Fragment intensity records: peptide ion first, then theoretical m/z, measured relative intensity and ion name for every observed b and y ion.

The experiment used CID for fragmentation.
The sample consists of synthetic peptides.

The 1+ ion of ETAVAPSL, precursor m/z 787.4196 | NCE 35
mass=658.377;height=4[y7]  mass=656.325;height=43[b7]  mass=569.293;height=25[b6]  mass=557.329;height=7[y6]  mass=486.292;height=9[y5]  mass=472.240;height=100[b5]  mass=401.203;height=8[b4]  mass=387.224;height=49[y4]
mass=316.187;height=81[y3]  mass=302.135;height=6[b3]

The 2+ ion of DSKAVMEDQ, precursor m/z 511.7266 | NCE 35
mass=876.377;height=24[b8]  mass=820.387;height=7[y7]  mass=761.350;height=58[b7]  mass=692.292;height=18[y6]  mass=632.307;height=45[b6]  mass=621.255;height=15[y5]  mass=522.186;height=60[y4]  mass=501.267;height=100[b5]
mass=454.213;height=15[y8^2+]  mass=438.692;height=11[b8^2+]  mass=410.697;height=11[y7^2+]  mass=402.198;height=16[b4]  mass=391.146;height=31[y3]  mass=381.179;height=4[b7^2+]  mass=331.161;height=7[b3]  mass=262.103;height=36[y2]
mass=203.066;height=4[b2]  mass=147.076;height=4[y1]

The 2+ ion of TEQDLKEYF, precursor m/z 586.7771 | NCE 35
mass=1007.468;height=100[b8]  mass=942.457;height=77[y7]  mass=844.405;height=42[b7]  mass=814.398;height=37[y6]  mass=715.362;height=9[b6]  mass=699.371;height=17[y5]  mass=536.253;height=2[y8^2+]  mass=504.238;height=42[b8^2+]
mass=474.183;height=17[b4]  mass=471.732;height=38[y7^2+]  mass=458.192;height=9[y3]  mass=422.706;height=9[b7^2+]  mass=359.156;height=10[b3]  mass=358.185;height=2[b6^2+]  mass=350.189;height=2[y5^2+]  mass=329.150;height=25[y2]
mass=231.098;height=37[b2]  mass=166.086;height=7[y1]